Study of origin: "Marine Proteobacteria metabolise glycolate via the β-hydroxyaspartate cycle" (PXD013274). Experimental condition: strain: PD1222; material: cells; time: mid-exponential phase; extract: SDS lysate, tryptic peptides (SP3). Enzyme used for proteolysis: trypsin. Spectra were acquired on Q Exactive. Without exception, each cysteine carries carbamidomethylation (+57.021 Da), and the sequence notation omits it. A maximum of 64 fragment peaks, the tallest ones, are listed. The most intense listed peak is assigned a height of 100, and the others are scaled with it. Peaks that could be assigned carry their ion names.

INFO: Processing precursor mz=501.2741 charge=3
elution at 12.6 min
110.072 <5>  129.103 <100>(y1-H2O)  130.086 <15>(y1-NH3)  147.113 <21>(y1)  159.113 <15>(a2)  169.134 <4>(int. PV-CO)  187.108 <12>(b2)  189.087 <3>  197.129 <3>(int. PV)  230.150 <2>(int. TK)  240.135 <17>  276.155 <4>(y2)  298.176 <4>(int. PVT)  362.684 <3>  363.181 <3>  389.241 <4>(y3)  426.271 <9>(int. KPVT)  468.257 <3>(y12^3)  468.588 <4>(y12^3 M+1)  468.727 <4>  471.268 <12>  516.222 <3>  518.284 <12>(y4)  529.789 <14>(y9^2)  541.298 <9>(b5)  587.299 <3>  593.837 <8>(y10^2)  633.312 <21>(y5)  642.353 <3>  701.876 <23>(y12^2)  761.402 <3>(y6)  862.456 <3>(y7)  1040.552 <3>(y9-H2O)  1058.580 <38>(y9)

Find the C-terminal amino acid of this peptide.
Residue: lysine (K).

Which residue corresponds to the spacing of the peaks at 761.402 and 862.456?
The distance between the peaks is 101.054, which fits the residue mass of threonine (T), 101.048.

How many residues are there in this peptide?
13 residues long.

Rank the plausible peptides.
VSEKPVTKDELEK [99%]